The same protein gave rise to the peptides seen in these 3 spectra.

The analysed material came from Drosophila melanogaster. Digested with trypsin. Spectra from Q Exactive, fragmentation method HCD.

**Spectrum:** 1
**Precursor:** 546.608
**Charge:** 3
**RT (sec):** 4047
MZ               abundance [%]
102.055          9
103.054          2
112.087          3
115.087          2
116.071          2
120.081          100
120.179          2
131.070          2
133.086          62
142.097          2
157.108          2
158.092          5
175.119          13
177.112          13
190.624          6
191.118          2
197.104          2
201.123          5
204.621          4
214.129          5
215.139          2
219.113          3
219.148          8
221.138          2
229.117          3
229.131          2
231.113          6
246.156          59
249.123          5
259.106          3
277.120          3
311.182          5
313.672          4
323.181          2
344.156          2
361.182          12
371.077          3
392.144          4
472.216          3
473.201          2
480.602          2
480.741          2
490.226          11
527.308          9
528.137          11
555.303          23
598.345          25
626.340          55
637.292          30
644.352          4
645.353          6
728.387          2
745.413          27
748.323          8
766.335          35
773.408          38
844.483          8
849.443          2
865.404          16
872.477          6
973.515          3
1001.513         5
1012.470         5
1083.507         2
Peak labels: imm(E) 102.055; imm(R-NH3) 112.087; imm(F) 120.081; y1-H2O 157.108; y1-NH3 158.092; y1 175.119; internal FA-CO 191.118; b2-NH3 197.104; internal VE-CO 201.123; b4++ 204.621; b2 214.129; internal FA 219.113; internal VE 229.117; y2-NH3 229.131; y2 246.156; internal EF-CO 249.123; internal EF-H2O 259.106; internal EF 277.120; b3 311.182; b6++ 313.672; y3-NH3 344.156; y3 361.182; internal FED 392.144; y4-H2O 472.216; y4-NH3 473.201; y4 490.226; a5 527.308; b5 555.303; a6 598.345; b6 626.340; y5 637.292; a7 745.413; y6-H2O 748.323; y6 766.335; b7 773.408; a8 844.483; y7 865.404; b8 872.477; b9 1001.513; y8 1012.470; y9 1083.507
Sequence: RGPPFAFVEFEDAR - high, 99%

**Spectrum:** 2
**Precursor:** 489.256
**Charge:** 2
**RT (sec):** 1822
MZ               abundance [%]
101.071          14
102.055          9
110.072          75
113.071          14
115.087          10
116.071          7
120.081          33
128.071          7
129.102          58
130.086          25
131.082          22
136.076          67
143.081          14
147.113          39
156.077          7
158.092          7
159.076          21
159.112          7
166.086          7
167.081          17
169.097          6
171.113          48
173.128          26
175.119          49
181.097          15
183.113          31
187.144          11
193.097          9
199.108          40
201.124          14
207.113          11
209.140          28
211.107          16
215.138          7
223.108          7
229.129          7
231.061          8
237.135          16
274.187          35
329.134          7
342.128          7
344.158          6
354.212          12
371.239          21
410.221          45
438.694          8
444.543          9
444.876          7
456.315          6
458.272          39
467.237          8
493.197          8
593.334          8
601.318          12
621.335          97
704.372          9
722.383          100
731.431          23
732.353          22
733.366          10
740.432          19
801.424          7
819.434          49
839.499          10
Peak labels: a2 131.082; imm(Y) 136.076; y1-NH3 158.092; b2 159.076; internal TP-CO 171.113; y1 175.119; internal TP-H2O 181.097; internal TP 199.108; y2 274.187; y3-NH3 354.212; y3 371.239; y7++ 410.221; y4 458.272; y5 621.335; y6-H2O 704.372; y6 722.383; y7-H2O 801.424; y7 819.434
Sequence: GTPTYSPVR - high, 99%

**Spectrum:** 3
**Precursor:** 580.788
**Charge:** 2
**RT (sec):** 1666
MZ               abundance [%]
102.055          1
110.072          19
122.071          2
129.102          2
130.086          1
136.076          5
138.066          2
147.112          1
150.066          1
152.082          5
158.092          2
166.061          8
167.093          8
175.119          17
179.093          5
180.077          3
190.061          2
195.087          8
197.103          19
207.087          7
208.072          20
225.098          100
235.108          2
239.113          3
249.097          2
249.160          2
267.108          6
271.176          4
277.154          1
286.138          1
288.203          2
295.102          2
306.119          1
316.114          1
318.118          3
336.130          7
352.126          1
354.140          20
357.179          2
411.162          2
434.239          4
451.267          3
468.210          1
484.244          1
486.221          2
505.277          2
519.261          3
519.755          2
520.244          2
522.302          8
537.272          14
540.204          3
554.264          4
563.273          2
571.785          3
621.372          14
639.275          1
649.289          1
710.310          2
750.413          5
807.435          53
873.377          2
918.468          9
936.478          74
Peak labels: imm(E) 102.055; imm(H) 110.072; imm(Y) 136.076; y1-NH3 158.092; y1 175.119; a2 197.103; b2-H2O 207.087; b2 225.098; internal AY 235.108; internal HE-CO 239.113; internal HE-H2O 249.097; internal YI-CO 249.160; internal HE 267.108; y2-NH3 271.176; internal YI 277.154; internal GEV 286.138; y2 288.203; internal EGE 316.114; b3-H2O 336.130; b3 354.140; internal GEVA 357.179; b4 411.162; y3-NH3 434.239; y3 451.267; y4-NH3 505.277; y4 522.302; y9++ 537.272; b5 540.204; parent-H2O++ 571.785; y5 621.372; b6 639.275; b7 710.310; y6 750.413; y7 807.435; b8 873.377; y8-H2O 918.468; y8 936.478
Sequence: SHEGEVAYIR - high, 99%

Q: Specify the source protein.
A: LD40489p (SF2, Q9V3W7).

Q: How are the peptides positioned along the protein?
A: RGPPFAFVEFEDAR (42-55), SHEGEVAYIR (176-185), GTPTYSPVR (234-242).

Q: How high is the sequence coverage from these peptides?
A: Sequence coverage is 13% (33 of 255 residues).